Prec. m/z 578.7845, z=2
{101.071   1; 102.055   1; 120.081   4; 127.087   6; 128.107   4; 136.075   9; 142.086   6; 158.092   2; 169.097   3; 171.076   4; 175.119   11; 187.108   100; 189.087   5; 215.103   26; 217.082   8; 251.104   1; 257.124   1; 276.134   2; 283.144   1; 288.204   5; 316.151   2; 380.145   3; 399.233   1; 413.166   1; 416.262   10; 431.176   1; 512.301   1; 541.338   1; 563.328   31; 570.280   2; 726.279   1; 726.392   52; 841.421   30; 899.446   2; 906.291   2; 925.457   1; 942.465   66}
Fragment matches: 175.119 = y(1); 288.204 = y(2); 416.262 = y(3); 563.328 = y(4); 726.392 = y(5); 841.421 = y(6); 942.465 = y(7); 215.103 = b(2); 316.151 = b(3); 431.176 = b(4); 158.092 = y(1)-NH3; 399.233 = y(3)-NH3; 413.166 = b(4)-H2O; 187.108 = a(2); 189.087 = int(TD-CO); 217.082 = int(TD); 276.134 = int(FQ); 380.145 = int(TDY); 101.071 = imm(Q); 120.081 = imm(F); 136.075 = imm(Y)
Putative IDs:
1. DVTDYFQIR, probability 0.99
Formula: C52H77N13O17; Calculated monoisotopic mass: 1155.5560 Da; Precursor mass error: -1.4 ppm; Matched intensity: 91%; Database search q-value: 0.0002; From protein: GH12158p (anon-WO0140519.42, Q9VFT7); Protein positions: 78-86; Neutral mass: 1155.554 Da

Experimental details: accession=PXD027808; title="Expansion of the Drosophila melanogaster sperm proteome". The sample derives from Drosophila melanogaster. Recorded for this sample: strain: w1118; material: sperm from seminal vesicles; time: 7 days old; medium: cornmeal medium. Proteolysis: trypsin. These spectra were measured on Q Exactive.